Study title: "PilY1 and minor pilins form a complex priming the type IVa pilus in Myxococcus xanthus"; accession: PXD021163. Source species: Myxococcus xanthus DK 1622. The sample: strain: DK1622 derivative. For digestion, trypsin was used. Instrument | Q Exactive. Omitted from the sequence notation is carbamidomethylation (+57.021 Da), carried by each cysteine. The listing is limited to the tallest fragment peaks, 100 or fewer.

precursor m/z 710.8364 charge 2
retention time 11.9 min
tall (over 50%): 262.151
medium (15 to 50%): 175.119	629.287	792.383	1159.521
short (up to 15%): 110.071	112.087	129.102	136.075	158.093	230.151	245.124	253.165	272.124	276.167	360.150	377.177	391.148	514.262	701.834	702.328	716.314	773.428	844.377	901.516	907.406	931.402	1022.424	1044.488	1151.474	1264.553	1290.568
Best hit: IREDDSQSLDSR
Confidence in the match: very high, 99%
Could also be: nothing close
Modified residues: none; Molecular formula: C55H93N19O25; Error: -0.5 ppm; Share of listed intensity explained: 87%; Bonds covered: 10 of 11; Source protein: histidine kinase (MXAN_0712, Q1DEE3); Location: 21-32; Stretches of unproven order: I1-R2
Marked peaks: 262.151 y2, 1159.521 b10, 629.287 b5, 792.383 y7, 175.119 y1, 253.165 b2-NH3, 514.262 b4, 702.328 prec-NH3^2, 701.834 prec-H2O^2, 1151.474 y10, 907.406 y8, 112.087 imm(R-NH3), 1044.488 b9, 245.124 y2-NH3, 158.093 y1-NH3, 360.150 y3-NH3, 931.402 b8, 844.377 b7, 716.314 b6, 1290.568 y11-NH3, 1022.424 y9, 377.177 y3